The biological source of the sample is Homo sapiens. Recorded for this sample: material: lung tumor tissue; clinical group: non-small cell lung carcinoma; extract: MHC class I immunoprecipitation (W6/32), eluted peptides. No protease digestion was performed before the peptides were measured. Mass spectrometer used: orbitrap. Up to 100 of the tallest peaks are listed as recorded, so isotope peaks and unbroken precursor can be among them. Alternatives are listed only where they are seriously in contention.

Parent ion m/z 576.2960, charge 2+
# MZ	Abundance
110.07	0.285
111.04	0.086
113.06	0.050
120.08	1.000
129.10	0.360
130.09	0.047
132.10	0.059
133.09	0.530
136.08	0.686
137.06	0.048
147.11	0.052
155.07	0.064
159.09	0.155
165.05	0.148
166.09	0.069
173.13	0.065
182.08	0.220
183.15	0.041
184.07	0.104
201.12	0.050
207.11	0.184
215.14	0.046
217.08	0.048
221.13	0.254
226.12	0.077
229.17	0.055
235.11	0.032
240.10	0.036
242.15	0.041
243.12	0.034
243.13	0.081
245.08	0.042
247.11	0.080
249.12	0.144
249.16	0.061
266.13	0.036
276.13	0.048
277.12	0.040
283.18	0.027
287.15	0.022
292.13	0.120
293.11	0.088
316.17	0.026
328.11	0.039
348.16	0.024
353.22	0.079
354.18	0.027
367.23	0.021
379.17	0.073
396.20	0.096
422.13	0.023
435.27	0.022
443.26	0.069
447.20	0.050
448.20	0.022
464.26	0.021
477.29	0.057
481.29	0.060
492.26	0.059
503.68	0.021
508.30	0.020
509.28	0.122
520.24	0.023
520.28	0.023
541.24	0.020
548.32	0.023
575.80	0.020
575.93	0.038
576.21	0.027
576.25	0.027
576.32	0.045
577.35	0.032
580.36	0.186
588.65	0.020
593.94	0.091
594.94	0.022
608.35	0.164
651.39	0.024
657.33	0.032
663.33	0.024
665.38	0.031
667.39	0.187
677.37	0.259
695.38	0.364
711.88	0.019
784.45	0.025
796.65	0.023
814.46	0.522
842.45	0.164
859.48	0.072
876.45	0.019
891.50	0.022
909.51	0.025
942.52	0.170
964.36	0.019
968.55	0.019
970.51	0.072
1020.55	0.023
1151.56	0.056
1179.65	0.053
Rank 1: [-17.0265]-QQRLVSFQY - secure, 99%
Calculated monoisotopic mass: 1150.5771 Da
Precursor mass error: +0.3 ppm
Explained intensity: 48%
Bond coverage: 7 of 8
Protein's organism: Homo sapiens
Precursor neutral mass: 1150.577 Da
Order taken from the database: Q1-Q2
Assignments: 120.08 immonium F, 136.08 immonium Y, 182.08 y1, 240.10 b2, 292.13 y2-H2O, 293.11 y2-NH3, 379.17 b3-NH3, 396.20 b3, 481.29 a4, 492.26 b4-NH3, 509.28 b4, 580.36 a5, 608.35 b5, 667.39 a6, 677.37 b6-H2O, 695.38 b6, 814.46 a7, 842.45 b7, 942.52 a8, 970.51 b8